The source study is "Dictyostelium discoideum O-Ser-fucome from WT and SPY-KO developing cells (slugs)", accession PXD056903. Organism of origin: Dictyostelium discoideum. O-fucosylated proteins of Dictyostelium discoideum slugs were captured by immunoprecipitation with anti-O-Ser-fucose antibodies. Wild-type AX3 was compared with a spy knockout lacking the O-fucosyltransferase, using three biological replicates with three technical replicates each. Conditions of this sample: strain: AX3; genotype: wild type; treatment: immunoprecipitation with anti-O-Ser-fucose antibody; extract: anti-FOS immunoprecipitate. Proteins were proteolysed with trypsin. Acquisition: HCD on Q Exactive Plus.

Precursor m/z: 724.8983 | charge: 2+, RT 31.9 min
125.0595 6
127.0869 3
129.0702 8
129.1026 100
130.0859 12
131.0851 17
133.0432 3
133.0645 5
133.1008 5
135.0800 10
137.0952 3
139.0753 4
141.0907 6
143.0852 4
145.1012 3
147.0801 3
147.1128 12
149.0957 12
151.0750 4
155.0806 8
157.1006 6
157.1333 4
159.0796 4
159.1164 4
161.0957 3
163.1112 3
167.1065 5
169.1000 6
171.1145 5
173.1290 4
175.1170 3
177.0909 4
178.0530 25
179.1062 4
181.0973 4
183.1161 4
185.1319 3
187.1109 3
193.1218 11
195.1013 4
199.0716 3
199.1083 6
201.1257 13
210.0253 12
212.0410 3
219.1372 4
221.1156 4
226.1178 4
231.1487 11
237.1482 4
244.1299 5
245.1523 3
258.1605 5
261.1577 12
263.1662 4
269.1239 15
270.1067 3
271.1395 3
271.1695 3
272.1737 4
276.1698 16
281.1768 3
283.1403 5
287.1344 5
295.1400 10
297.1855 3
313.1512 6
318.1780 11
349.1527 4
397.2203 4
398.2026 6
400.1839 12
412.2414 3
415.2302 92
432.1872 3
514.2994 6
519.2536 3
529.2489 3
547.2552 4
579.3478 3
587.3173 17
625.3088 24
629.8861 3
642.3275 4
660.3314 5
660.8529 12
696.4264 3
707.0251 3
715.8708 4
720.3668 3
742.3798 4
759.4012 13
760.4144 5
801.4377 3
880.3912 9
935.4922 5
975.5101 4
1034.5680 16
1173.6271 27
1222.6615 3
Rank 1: KFPTNSFLVPGNK
ID confidence: very strong, 99%
Runners-up: -
Chemical formula: C68H105N17O18
Calculated mass: 1447.7823 Da
Intensity explained: 50%
Protein: RCR-type E3 ubiquitin transferase (DDB_G0284853, Q54P29)
Protein positions: 1954-1966
Protein's organism: Dictyostelium discoideum
Order taken from the database: P3-L8
Fragment ions:
147.1128 y1
261.1577 y2
318.1780 y3
415.2302 y4
514.2994 y5
1173.6271 y11
587.3173 y11²⁺
660.8529 y12²⁺
276.1698 b2
935.4922 b8
1034.5680 b9
129.1026 y1-H2O
130.0859 y1-NH3
244.1299 y2-NH3
397.2203 y4-H2O
398.2026 y4-NH3
258.1605 b2-H2O
269.1239 internal PGN
295.1400 internal PTN-H2O
313.1512 internal PTN
349.1527 internal NSF
400.1839 internal PTNS
547.2552 internal PTNSF
660.3314 internal PTNSFL